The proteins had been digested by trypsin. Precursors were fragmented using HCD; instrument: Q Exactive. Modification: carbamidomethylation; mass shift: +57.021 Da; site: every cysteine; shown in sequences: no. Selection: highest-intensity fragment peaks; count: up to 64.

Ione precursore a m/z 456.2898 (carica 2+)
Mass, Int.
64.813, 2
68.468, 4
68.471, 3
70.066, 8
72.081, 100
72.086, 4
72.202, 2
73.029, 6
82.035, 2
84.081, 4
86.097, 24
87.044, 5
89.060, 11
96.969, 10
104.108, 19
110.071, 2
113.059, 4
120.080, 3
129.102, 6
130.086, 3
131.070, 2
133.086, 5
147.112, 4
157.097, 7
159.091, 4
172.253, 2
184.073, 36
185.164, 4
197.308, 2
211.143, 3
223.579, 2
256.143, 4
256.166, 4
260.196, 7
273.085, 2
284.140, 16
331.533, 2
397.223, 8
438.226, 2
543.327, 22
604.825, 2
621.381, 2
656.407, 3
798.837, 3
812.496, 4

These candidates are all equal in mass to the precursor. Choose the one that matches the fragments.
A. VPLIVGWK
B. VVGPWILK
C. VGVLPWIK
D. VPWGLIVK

The answer is VGVLPWIK, option C.

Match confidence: 99%
Fragment ions:
147.112: y1 +K
260.196: y2 +I
543.327: y4 +PW
656.407: y5 +L
812.496: y7 +GV
157.097: b2 +VG
256.166: b3 +V
130.086: y1-NH3
129.102: a2
211.143: int(LP)
256.143: int(PW-CO)
284.140: int(PW)
397.223: int(LPW)
70.066: immonium P
72.081: immonium V
84.081: immonium K-NH3
86.097: immonium L/I
159.091: immonium W